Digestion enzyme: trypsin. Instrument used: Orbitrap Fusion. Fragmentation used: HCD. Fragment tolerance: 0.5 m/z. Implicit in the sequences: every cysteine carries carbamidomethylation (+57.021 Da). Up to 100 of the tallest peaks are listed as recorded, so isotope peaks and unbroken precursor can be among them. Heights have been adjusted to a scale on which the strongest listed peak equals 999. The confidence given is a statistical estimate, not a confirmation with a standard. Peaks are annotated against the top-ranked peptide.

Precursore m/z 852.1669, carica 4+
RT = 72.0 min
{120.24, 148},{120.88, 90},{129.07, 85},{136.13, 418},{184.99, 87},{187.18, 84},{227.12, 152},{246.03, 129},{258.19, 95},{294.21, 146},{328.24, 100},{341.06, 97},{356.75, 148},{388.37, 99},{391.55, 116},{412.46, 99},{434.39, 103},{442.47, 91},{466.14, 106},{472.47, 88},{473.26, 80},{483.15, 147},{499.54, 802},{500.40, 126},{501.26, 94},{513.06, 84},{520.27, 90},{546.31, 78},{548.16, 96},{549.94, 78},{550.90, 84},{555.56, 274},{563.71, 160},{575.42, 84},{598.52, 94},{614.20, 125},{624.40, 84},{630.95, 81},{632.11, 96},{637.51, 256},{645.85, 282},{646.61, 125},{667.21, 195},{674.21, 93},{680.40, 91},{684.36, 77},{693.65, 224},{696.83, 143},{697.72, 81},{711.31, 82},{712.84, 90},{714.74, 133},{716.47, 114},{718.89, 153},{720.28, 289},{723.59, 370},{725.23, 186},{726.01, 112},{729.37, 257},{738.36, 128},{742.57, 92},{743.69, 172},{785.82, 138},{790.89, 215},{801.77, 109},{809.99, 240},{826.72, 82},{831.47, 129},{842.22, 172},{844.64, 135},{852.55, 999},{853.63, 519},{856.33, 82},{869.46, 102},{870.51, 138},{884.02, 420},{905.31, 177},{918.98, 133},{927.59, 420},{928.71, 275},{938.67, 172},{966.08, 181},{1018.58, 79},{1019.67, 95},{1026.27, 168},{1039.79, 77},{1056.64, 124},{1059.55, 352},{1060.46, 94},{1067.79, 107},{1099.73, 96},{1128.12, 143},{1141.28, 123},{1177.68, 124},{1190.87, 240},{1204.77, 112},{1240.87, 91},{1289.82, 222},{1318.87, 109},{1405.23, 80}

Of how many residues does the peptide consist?
33 amino acid residues.

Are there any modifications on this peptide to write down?
No, there is none to report.

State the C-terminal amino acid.
Arginine, i.e. R.

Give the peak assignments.
y(4) 442.47; y(5) +G 499.54; y(6) +V 598.52; y(10) 927.59; b(3) +NGR 328.24; b(7) 742.57; b(12) 1289.82; b(14)++ +PA 729.37; b(16)++ +PQ 842.22; b(22)++ 1190.87; y(9) or b(17)++ 870.51; imm(F) 120.24; imm(Y) 136.13; y(5) isotope 500.40; y(10) isotope 928.71

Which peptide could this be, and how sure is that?
NGRPLGFPETGYPAPQGPYYCGVGASNVGPVAR
Posterior probability: 99%